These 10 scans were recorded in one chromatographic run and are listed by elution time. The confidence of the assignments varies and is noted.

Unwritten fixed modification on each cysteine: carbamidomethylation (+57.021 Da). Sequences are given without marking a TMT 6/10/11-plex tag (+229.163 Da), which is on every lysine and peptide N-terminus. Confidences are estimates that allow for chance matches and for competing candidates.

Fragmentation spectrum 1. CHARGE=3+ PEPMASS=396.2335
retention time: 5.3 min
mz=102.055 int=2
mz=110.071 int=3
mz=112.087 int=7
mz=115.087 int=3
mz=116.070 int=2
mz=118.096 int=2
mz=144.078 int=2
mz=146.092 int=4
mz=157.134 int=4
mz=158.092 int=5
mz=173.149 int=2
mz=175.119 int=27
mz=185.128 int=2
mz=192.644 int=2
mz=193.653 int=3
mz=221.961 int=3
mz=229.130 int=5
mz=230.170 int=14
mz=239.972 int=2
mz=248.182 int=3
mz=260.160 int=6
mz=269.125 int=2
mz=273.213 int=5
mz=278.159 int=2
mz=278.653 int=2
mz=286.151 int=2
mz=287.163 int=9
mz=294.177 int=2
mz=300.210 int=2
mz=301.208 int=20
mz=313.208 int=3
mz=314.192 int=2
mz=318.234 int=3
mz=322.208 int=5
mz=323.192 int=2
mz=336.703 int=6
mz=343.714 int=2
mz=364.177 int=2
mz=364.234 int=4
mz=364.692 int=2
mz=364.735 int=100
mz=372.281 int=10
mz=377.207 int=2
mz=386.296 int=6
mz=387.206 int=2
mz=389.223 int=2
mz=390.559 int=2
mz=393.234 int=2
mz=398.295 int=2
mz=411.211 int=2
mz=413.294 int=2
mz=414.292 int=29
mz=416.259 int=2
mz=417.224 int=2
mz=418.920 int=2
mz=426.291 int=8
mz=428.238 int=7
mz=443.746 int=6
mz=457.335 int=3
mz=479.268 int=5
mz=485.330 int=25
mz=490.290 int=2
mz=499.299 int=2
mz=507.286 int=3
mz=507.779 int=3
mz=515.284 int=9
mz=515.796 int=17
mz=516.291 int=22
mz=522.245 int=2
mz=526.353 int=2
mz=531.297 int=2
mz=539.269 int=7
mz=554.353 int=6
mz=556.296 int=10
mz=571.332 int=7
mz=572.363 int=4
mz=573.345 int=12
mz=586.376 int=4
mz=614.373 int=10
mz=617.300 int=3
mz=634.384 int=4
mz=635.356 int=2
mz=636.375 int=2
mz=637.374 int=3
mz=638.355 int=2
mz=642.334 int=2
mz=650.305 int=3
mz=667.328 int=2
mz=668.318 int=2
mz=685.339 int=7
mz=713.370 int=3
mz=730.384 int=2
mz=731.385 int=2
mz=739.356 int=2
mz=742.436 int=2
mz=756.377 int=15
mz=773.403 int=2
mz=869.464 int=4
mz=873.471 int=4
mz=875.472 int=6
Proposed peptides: {"AIAEQNRR": 0.70, "ALAEQNRR": 0.20}
These differ only by I and L, which have the same mass.
Observed mass: 1185.679 Da
Fragment ions, taking the likeliest candidate: imm(E) at 102.055; imm(R-NH3) at 112.087; y1-NH3 at 158.092; y1 at 175.119; whole tag at 230.170; a1 at 273.213; y4-NH3^2+ at 278.653; y4^2+ at 287.163; b1 at 301.208; y2-H2O at 313.208; y2-NH3 at 314.192; a2 at 386.296; y6^2+ at 387.206; precursor-NH3^3+ at 390.559; b2 at 414.292; y3-NH3 at 428.238; y7^2+ at 443.746; a3 at 457.335; b3 at 485.330; y4-NH3 at 556.296; a4 at 586.376; b4 at 614.373; y5-NH3 at 685.339; b5 at 742.436; y6-NH3 at 756.377; y6 at 773.403; y7-NH3 at 869.464

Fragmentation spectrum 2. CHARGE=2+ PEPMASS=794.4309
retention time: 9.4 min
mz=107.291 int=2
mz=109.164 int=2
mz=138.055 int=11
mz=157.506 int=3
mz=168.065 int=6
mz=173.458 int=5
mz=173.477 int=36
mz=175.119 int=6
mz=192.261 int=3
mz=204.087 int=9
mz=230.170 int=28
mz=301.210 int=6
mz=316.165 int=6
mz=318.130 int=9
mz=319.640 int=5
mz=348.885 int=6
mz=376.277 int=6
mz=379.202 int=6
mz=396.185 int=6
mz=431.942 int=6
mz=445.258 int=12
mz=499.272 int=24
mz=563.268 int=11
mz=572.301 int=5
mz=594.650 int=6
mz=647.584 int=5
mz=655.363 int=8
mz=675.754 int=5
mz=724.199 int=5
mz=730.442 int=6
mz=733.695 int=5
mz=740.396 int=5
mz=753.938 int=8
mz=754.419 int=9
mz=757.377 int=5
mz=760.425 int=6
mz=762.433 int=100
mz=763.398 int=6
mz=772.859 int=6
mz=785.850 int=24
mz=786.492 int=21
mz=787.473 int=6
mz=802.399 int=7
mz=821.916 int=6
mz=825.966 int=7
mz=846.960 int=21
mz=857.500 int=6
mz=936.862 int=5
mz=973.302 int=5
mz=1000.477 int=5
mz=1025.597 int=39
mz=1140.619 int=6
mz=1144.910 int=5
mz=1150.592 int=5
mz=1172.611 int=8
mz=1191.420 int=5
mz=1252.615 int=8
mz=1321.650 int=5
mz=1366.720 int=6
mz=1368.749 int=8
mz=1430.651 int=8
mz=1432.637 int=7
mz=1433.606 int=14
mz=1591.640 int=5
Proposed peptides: no reliable match
Observed mass: 1586.847 Da

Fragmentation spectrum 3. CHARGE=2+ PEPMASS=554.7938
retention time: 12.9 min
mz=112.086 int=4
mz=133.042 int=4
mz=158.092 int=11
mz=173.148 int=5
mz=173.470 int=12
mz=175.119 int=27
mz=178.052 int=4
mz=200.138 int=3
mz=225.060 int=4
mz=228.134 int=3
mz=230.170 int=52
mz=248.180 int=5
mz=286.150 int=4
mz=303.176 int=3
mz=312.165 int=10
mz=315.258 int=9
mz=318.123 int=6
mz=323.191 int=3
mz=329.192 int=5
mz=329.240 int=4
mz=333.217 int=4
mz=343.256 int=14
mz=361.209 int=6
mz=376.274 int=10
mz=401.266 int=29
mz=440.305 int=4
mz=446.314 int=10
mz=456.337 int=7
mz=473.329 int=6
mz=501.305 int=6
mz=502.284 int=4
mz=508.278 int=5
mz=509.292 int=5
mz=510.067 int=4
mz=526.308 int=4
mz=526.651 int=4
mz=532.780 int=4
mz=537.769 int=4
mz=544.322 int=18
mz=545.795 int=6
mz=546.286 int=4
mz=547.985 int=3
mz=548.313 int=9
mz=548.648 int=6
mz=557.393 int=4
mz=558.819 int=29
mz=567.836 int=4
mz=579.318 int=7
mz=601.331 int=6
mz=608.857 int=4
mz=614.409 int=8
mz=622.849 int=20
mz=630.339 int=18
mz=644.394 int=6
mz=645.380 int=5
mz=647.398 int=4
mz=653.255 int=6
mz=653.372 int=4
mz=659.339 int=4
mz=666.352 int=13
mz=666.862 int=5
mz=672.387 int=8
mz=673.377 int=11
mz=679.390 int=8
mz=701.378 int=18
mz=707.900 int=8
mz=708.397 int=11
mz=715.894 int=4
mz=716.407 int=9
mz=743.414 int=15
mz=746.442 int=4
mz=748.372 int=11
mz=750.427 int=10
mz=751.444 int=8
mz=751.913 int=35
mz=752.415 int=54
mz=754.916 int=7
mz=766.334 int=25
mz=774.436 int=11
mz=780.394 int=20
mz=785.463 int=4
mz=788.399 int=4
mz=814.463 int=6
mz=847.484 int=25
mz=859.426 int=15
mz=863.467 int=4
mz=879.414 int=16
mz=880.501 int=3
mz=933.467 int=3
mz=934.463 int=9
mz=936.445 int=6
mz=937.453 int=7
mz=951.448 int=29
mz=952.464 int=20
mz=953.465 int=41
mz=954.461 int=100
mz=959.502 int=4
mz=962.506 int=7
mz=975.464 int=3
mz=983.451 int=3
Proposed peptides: {"ILTGCCR": 0.90}
Formula: C42[13C]4H82N13[15N]O13S2
Observed mass: 1107.573 Da
Fragment ions: imm(R-NH3) at 112.086; imm(C(cam)) at 133.042; y1-NH3 at 158.092; y1 at 175.119; whole tag at 230.170; a1 at 315.258; y2-NH3 at 318.123; b1 at 343.256; b2 at 456.337; precursor-H2O^2+ at 545.795; precursor-NH3^2+ at 546.286; b3 at 557.393; b4 at 614.409; y5 at 653.255; a5 at 746.442; y6 at 766.334; b5 at 774.436; b6 at 934.463

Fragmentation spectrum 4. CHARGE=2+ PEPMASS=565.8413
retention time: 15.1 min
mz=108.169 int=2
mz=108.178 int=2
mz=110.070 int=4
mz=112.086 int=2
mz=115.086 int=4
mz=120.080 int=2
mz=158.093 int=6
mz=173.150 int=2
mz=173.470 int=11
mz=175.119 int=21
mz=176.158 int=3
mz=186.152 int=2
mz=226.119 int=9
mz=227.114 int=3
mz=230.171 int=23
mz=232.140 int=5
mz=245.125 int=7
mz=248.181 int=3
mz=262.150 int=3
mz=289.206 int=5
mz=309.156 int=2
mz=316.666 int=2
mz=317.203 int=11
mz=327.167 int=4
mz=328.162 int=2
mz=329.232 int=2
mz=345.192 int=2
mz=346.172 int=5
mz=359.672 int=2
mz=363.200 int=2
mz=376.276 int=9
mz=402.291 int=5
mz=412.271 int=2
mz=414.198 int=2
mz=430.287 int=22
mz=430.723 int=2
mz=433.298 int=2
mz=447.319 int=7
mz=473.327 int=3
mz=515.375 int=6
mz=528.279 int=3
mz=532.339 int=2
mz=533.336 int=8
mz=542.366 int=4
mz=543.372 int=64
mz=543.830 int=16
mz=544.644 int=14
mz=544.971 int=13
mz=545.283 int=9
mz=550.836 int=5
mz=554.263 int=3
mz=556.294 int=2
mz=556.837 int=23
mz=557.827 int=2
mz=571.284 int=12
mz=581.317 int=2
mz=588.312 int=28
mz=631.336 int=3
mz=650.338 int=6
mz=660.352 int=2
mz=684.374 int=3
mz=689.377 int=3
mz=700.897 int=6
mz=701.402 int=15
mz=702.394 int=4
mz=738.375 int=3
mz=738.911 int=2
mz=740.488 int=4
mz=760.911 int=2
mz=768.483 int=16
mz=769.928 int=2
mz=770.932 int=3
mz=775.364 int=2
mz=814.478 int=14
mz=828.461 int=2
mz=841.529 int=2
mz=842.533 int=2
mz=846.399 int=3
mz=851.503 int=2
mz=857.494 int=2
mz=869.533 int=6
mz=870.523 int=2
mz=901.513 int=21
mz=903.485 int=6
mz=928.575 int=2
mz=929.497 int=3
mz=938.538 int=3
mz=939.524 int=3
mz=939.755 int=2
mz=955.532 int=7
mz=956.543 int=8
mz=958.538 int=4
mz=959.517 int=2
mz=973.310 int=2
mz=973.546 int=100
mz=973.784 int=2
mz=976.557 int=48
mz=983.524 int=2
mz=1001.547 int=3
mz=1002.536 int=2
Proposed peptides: {"SLLPQTSR": 0.99}
Formula: C46[13C]4H88N13[15N]O15
Observed mass: 1129.668 Da
Fragment ions: imm(R-NH3) at 112.086; y1-NH3 at 158.093; y1 at 175.119; whole tag at 230.171; y2-NH3 at 245.125; y2 at 262.150; a1 at 289.206; PQT-H2O internal at 309.156; b1 at 317.203; PQT internal at 327.167; y3-H2O at 345.192; y3-NH3 at 346.172; y3 at 363.200; a2 at 402.291; PQTS internal at 414.198; b2 at 430.287; a3 at 515.375; b3 at 543.372; precursor-H2O^2+ at 556.837; y5-NH3 at 571.284; y5 at 588.312; y6-NH3 at 684.374; y6 at 701.402; a5 at 740.488; b5 at 768.483; y7 at 814.478; b6 at 869.533

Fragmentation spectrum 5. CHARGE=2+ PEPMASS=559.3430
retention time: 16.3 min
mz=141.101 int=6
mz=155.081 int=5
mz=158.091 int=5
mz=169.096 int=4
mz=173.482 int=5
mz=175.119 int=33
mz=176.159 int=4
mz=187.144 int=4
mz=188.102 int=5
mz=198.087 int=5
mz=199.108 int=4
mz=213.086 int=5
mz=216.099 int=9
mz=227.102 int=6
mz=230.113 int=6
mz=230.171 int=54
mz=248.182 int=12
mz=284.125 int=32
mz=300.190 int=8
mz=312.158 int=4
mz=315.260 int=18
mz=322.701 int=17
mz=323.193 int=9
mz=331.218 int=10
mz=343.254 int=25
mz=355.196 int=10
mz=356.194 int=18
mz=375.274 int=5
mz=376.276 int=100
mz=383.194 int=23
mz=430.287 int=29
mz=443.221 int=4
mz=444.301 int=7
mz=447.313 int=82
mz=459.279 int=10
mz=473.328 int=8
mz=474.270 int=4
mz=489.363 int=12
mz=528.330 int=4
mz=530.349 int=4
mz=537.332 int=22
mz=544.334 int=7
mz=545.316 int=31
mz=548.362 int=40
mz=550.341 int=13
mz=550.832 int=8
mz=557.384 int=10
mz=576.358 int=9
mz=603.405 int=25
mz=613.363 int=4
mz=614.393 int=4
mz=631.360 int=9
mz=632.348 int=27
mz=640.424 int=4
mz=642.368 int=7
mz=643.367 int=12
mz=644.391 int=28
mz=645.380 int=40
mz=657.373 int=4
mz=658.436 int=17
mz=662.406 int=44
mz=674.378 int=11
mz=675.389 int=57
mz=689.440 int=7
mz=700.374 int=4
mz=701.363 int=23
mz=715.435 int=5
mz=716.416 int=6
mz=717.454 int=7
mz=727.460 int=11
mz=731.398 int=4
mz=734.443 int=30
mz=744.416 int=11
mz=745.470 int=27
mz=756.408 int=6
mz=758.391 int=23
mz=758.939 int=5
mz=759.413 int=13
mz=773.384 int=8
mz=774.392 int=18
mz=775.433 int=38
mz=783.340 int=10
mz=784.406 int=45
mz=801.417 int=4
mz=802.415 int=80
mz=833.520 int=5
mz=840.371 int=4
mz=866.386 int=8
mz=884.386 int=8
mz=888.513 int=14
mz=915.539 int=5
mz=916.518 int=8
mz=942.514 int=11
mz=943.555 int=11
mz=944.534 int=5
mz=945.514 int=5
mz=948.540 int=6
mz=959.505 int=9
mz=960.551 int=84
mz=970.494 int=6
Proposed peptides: {"ITLTSPTR": 0.70}
Observed mass: 1116.671 Da
Fragment ions: y1-NH3 at 158.091; y1 at 175.119; whole tag at 230.171; a1 at 315.260; b1 at 343.254; y3-NH3 at 356.194; y4-NH3 at 443.221; b2 at 444.301; precursor-H2O^2+ at 550.341; precursor-NH3^2+ at 550.832; b3 at 557.384; b4-H2O at 640.424; b4 at 658.436; y6 at 674.378; b5-H2O at 727.460; b5 at 745.470; y7-NH3 at 758.391; y7 at 775.433; b7 at 943.555

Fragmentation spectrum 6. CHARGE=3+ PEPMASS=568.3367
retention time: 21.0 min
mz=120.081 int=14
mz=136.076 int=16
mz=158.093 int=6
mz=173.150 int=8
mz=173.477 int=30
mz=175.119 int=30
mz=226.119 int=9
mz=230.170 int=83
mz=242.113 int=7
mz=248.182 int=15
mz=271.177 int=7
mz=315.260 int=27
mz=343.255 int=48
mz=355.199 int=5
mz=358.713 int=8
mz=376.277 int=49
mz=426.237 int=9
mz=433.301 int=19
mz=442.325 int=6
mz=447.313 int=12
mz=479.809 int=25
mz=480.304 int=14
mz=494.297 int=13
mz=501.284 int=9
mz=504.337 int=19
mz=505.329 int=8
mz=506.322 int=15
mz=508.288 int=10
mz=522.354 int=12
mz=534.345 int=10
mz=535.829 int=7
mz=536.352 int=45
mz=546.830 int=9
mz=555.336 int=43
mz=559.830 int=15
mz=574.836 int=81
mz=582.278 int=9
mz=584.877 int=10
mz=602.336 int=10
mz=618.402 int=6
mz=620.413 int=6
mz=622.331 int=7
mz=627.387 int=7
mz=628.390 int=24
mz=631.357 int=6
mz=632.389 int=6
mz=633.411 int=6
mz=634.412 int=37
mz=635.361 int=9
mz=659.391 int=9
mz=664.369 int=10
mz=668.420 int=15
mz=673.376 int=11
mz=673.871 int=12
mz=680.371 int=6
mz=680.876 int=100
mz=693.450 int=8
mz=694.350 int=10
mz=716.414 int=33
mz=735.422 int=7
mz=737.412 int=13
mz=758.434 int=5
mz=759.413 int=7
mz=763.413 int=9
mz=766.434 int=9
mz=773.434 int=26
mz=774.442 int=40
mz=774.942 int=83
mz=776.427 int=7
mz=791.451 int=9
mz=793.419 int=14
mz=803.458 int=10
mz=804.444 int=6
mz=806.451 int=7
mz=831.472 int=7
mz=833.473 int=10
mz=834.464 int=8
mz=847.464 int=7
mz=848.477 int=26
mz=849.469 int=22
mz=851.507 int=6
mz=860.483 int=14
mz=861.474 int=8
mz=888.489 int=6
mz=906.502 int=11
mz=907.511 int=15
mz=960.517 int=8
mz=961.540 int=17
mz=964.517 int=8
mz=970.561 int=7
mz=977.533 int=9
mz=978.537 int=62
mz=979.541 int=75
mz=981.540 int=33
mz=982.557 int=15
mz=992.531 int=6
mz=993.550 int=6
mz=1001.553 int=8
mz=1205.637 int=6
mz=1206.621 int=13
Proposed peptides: {"IPDIYRPQDK": 0.75}
Observed mass: 1701.988 Da
Fragment ions: imm(Y) at 136.076; whole tag at 230.170; a1 at 315.260; b1 at 343.255; y4^2+ at 358.713; y1 at 376.277; b6^2+ at 494.297; b3 at 555.336; y7^2+ at 574.836; y3-NH3 at 602.336; b9^2+ at 664.369; b4 at 668.420; y9^2+ at 680.876; y4 at 716.414; b6-NH3 at 970.561
Likely interfering peptide: LVGEYGLR, charge 2, m/z 568.34; its peaks: y1 at 175.119; b2 at 442.325; y4 at 508.288; b4 at 628.390; y6 at 694.350; b5 at 791.451; y7 at 793.419; b6 at 848.477

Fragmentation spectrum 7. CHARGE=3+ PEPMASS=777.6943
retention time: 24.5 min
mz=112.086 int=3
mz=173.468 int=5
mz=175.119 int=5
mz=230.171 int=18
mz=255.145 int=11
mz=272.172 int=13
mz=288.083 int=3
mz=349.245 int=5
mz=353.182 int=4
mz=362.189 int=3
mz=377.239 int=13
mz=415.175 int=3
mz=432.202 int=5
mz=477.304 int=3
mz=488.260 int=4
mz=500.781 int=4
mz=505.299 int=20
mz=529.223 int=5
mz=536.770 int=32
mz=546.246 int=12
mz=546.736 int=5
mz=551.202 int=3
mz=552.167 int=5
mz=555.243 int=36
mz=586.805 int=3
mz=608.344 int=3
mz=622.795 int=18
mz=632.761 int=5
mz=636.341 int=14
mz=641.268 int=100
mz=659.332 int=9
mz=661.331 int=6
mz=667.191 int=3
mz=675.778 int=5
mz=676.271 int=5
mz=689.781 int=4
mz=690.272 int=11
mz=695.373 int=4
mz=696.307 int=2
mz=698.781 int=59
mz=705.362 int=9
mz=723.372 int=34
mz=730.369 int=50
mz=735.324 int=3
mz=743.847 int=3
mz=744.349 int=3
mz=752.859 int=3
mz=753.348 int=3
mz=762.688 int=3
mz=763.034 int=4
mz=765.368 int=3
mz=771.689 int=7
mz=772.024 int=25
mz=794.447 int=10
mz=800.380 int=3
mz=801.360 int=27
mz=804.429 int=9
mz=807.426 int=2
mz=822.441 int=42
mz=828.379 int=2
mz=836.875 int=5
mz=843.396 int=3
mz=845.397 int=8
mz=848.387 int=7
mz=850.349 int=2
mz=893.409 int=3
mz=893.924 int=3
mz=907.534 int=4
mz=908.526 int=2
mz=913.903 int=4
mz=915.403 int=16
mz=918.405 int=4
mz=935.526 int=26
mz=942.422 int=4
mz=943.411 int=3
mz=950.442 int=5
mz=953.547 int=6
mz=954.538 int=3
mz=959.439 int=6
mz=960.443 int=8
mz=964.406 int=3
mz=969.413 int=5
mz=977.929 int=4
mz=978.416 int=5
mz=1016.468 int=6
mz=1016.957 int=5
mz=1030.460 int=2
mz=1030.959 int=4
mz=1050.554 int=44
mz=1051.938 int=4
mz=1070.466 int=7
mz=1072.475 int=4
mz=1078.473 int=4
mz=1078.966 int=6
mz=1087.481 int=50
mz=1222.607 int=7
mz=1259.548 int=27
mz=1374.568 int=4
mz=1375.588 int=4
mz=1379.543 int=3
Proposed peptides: no reliable match
Observed mass: 2330.061 Da

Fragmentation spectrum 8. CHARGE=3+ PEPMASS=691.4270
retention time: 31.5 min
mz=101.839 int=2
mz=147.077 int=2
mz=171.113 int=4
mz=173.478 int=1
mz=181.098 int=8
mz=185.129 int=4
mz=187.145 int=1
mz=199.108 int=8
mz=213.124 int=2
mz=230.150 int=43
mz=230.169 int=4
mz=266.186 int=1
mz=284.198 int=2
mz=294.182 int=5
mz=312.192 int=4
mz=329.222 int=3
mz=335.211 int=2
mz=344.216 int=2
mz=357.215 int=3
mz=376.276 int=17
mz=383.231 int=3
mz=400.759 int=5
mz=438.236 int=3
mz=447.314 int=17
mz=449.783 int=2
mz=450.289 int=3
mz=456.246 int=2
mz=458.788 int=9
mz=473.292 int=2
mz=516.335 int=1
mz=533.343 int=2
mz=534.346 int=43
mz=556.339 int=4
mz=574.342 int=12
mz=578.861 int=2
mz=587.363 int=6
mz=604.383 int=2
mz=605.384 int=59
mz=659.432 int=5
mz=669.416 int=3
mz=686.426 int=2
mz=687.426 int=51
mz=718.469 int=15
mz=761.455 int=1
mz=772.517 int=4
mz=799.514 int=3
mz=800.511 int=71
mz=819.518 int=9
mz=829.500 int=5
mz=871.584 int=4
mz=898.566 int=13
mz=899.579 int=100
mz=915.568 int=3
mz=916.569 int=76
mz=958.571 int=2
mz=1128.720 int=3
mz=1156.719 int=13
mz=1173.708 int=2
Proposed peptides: unknown
Observed mass: 2071.259 Da

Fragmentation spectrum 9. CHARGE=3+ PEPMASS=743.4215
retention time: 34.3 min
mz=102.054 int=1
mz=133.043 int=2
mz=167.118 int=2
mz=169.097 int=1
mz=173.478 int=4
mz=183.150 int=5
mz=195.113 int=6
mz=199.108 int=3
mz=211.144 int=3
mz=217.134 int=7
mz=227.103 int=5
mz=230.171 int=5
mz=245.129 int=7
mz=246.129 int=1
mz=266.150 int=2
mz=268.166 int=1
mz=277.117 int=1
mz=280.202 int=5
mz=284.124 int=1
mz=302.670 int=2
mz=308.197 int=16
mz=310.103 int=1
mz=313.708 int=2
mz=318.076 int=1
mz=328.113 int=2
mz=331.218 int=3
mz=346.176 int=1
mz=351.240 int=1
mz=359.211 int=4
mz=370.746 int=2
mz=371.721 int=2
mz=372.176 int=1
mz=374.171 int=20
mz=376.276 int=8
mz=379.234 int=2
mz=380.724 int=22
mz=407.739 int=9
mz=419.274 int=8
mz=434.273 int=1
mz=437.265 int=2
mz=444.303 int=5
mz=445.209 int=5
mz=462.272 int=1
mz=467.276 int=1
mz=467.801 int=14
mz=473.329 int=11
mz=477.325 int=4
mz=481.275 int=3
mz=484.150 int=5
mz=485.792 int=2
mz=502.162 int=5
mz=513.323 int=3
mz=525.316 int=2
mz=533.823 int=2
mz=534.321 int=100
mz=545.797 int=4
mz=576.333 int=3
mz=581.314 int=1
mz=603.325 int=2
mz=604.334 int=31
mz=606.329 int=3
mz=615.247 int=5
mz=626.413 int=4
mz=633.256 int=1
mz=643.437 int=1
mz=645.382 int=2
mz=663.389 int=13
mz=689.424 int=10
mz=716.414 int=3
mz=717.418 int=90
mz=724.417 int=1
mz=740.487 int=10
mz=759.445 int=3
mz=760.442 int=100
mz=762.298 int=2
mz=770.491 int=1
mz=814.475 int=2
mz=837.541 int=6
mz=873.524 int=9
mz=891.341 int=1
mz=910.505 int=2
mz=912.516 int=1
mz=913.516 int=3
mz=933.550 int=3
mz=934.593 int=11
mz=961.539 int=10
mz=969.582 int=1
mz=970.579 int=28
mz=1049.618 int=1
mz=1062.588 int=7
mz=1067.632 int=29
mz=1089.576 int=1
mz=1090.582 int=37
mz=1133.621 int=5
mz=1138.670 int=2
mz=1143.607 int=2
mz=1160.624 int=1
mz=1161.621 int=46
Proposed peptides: {"TLCLPFEAPPLPEGTK": 0.99}
Formula: C97[13C]8H168N20[15N]2O28S
Observed mass: 2227.243 Da
Fragment ions: imm(E) at 102.054; imm(C(cam)) at 133.043; PP-CO internal at 167.118; AP internal at 169.097; LP-CO internal at 183.150; PP internal at 195.113; PE-CO internal at 199.108; LP internal at 211.144; PF-CO internal at 217.134; PE internal at 227.103; whole tag at 230.171; PF internal at 245.129; APP internal at 266.150; FE internal at 277.117; PEG internal at 284.124; PPL internal at 308.197; b1 at 331.218; y5-H2O^2+ at 371.721; PFE internal at 374.171; y1 at 376.276; APPL internal at 379.234; y5^2+ at 380.724; y6^2+ at 437.265; b2 at 444.303; PFEA internal at 445.209; y2 at 477.325; y7^2+ at 485.792; y8-H2O^2+ at 525.316; y8^2+ at 534.321; b3 at 604.334; y4-H2O at 645.382; y4 at 663.389; a4 at 689.424; b4 at 717.418; y5 at 760.442; b5 at 814.475; y6 at 873.524; a6 at 933.550; b6 at 961.539; y7 at 970.579; y8-H2O at 1049.618; a7 at 1062.588; y8 at 1067.632; b7 at 1090.582; a8 at 1133.621; y9 at 1138.670; b8-H2O at 1143.607; b8 at 1161.621

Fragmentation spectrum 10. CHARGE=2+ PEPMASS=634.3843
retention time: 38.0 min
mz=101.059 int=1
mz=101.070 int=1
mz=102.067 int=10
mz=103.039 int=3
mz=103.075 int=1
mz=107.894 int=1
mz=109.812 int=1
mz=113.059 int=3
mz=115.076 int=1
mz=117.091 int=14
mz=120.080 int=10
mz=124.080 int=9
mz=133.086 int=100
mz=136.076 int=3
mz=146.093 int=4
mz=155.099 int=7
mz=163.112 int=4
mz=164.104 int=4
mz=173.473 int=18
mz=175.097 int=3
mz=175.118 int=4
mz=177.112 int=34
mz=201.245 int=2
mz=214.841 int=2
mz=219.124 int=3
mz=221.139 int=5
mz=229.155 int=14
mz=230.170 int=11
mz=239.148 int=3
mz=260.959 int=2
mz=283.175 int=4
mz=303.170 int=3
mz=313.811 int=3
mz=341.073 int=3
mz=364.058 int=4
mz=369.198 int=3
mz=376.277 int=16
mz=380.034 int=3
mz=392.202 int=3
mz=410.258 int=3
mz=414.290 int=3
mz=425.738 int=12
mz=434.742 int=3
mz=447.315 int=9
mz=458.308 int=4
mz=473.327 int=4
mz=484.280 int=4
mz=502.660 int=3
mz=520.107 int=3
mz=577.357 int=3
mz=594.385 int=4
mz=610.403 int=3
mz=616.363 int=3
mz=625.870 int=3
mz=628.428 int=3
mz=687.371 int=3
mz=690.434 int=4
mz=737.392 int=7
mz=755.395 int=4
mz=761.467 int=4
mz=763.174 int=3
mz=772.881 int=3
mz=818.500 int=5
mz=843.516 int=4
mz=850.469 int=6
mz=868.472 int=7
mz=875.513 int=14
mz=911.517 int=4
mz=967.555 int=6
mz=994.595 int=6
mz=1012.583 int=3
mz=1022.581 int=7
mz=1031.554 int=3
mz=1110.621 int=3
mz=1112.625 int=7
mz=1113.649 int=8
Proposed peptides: unidentified
Observed mass: 1266.754 Da

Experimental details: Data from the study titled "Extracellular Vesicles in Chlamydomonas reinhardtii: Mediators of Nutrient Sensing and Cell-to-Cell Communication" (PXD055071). The specimen is from Chlamydomonas reinhardtii. Conditions of this sample: material: extracellular vesicles from culture medium. Enzymatic digestion was performed using trypsin. Instrument = Orbitrap Fusion; fragmentation = HCD.